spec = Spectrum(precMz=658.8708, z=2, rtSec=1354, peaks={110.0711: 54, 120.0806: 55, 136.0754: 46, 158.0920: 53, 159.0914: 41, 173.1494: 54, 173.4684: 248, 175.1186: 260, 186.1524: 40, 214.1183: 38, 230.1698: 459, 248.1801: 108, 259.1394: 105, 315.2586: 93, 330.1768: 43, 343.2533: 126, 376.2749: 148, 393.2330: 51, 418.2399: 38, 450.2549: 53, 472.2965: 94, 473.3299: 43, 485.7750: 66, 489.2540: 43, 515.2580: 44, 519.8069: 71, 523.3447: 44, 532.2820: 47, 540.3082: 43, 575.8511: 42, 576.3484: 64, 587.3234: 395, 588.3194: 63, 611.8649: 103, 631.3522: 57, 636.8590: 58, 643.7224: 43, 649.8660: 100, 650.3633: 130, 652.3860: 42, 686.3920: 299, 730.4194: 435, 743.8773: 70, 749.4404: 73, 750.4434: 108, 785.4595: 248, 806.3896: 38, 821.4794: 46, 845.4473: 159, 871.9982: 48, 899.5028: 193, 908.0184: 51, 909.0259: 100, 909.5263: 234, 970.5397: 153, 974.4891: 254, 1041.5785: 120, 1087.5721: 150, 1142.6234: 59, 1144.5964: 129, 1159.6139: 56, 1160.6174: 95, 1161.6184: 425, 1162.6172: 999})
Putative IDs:
  [TMT6plex]-LEDVVNAATR (99%)
Modifications: a TMT 6/10/11-plex tag on the N-terminus; Chemical formula: C53[13C]4H98N15[15N]O19; Explained intensity: 49%; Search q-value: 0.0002; Source protein: NAD(P)-binding protein (CTHT_0014720, G0S1T2); Organism: Chaetomium thermophilum; Measured neutral mass: 1315.727 Da
Labelled peaks: 158.0920 [y1-NH3], 175.1186 [y1], 214.1183 [internal VN], 230.1698 [cleaved tag], 259.1394 [y2-NH3], 315.2586 [a1], 330.1768 [y3-NH3], 343.2533 [b1], 418.2399 [y4], 472.2965 [b2], 515.2580 [y5-NH3], 532.2820 [y5], 587.3234 [b3], 631.3522 [y6], 649.8660 [p-H2O++], 650.3633 [p-NH3++], 686.3920 [b4], 730.4194 [y7], 785.4595 [b5], 845.4473 [y8], 899.5028 [b6], 970.5397 [b7], 974.4891 [y9], 1041.5785 [b8], 1142.6234 [b9]

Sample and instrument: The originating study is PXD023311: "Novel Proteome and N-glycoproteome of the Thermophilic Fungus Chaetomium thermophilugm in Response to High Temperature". Species: Thermochaetoides thermophila. Experimental condition: strain: CGMCC 3.17990; material: mycelium; medium: CCM medium; time: 3 days growth; temperature: 30, 50 and 55 °C mixed in one TMT set; fraction: 3. Proteins were cut into peptides with trypsin. Instrument: Q Exactive Plus; fragmentation: HCD.